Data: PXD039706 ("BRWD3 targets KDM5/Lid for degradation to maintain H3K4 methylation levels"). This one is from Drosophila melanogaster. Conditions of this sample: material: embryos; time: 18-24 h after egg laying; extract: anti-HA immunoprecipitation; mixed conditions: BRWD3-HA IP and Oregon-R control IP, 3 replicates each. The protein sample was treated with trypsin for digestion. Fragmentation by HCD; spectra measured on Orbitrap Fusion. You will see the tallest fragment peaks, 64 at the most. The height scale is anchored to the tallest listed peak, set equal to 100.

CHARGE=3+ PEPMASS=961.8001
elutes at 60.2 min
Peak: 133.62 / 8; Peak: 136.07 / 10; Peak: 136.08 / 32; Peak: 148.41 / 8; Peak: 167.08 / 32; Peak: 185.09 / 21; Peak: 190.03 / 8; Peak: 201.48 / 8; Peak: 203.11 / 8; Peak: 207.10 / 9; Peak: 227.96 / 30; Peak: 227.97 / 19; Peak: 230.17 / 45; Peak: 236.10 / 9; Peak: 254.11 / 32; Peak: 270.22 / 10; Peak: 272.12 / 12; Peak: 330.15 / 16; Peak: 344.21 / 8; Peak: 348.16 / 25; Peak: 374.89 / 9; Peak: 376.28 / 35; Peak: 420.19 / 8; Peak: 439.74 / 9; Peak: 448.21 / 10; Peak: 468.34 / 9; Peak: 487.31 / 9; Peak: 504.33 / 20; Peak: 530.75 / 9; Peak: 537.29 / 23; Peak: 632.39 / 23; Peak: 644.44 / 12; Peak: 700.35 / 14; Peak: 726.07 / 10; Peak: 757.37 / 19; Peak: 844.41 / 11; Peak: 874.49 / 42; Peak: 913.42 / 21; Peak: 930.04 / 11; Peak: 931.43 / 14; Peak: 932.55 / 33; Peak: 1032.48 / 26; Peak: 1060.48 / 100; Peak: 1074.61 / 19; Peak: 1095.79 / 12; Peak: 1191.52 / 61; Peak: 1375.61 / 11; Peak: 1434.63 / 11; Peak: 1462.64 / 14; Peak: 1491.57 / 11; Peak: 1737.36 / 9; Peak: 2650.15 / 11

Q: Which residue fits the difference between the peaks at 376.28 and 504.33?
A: Difference 128.05, in line with glutamine (Q) (residue mass 128.06).

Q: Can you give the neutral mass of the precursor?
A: First m/z − 1.00728, then × 3: 2882.378 Da.

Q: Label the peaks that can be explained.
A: immonium Y = 136.08, PS-H2O internal = 167.08, PS internal = 185.09, cleaved tag = 230.17, PSS-H2O internal = 254.11, PSS internal = 272.12, PSY-H2O internal = 330.15, PSY internal = 348.16, y1+ = 376.28, y2-NH3+ = 487.31, y2+ = 504.33, b3+ = 537.29, y3+ = 632.39, b4+ = 700.35, b5+ = 757.37, b6+ = 844.41, y6+ = 874.49, b7-H2O+ = 913.42, b7+ = 931.43, a8+ = 1032.48, b8+ = 1060.48, y8+ = 1074.61, b9+ = 1191.52, b11+ = 1375.61, a12+ = 1434.63, b12+ = 1462.64

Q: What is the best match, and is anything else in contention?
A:
1. (tmt)-SGYYGSSEMPSSPSYLSGGQQQK(tmt) [99%]

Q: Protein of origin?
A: Rhea, isoform B (rhea, Q9VSL8), residues 2564 to 2586.